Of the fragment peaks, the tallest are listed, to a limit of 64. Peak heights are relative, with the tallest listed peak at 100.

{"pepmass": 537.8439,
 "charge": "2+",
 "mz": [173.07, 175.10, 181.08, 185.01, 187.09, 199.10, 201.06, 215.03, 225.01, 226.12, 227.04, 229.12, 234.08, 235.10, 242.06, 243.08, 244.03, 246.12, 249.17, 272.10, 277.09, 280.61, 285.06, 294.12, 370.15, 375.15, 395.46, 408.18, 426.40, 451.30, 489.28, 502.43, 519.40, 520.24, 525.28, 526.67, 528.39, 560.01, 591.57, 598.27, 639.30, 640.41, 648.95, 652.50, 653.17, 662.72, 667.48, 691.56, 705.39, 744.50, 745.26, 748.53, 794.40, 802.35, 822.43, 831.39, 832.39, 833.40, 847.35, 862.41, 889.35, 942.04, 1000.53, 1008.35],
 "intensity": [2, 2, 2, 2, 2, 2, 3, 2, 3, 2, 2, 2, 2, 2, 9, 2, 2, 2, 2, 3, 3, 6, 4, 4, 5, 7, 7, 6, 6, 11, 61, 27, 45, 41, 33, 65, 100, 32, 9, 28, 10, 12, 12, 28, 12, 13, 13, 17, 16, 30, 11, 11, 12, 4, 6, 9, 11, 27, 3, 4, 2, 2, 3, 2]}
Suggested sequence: unidentified
Precursor neutral mass: 1073.673 Da

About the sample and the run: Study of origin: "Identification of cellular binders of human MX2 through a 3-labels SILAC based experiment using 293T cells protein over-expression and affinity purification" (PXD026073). Source organism: Homo sapiens. The study searches for cellular proteins that bind the interferon-induced antiviral protein MX2 in human 293T cells. Tagged MX2, MX1, the MX2 R11-13A mutant, GFP or GFP fused to the MX2 amino-terminal domain, or empty vector were over-expressed in cells labelled by 3-plex SILAC, affinity purified, pooled and compared by binding protein ratios. SILAC-labelled 293T cells transfected with tagged constructs; streptavidin affinity purification; pooled samples on SDS-PAGE, in-gel trypsin digestion; nanoLC C18 reversed phase, Orbitrap Velos Pro, data-dependent Top20 CID. Recorded for this sample: strain: 293T; material: cell lysate; extract: streptavidin affinity purification. The digest was prepared with trypsin. Data were collected on LTQ Orbitrap Velos. Expect fragment mass errors of up to 0.5 m/z.